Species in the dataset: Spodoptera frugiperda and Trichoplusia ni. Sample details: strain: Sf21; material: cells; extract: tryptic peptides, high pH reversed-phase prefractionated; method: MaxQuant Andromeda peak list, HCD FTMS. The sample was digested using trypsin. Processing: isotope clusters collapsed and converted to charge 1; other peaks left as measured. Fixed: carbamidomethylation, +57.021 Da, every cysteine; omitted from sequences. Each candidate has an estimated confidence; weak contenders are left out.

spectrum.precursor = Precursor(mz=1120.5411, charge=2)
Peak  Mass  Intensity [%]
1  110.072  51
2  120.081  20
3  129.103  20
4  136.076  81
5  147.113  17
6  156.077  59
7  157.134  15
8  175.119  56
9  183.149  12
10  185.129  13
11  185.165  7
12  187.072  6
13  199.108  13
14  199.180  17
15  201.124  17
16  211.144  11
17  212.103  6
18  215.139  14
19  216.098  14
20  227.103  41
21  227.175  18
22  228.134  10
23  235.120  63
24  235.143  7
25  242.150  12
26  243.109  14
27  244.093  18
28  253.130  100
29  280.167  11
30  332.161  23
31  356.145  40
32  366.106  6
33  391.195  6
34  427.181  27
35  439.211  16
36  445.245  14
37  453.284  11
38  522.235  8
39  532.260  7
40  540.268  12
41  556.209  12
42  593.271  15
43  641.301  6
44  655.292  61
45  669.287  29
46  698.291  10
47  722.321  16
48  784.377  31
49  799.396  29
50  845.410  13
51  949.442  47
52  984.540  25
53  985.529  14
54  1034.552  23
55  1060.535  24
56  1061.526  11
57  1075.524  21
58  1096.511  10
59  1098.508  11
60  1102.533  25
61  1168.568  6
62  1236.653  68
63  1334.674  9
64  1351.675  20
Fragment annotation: 156.077 [y1 +H] | 253.130 [y2 +P] | 439.211 [y3 +W] | 784.377 [y6 +PTF] | 1236.653 [y10] | 1351.675 [y11 +D] | 187.072 [b2 +DA] | 235.120 [y2-H2O] | 332.161 [int. AYP] | 356.145 [int. PEE] | 427.181 [int. PEEA] | 453.284 [int. PINK] | 540.268 [int. PEEAL] | 655.292 [int. PEEALD] | 110.072 [imm H] | 120.081 [imm F] | 136.076 [imm Y]
Putative peptide: DAYPEEALDPINKPTFWPH
Confidence: 65%
Precursor neutral mass: 2239.068 Da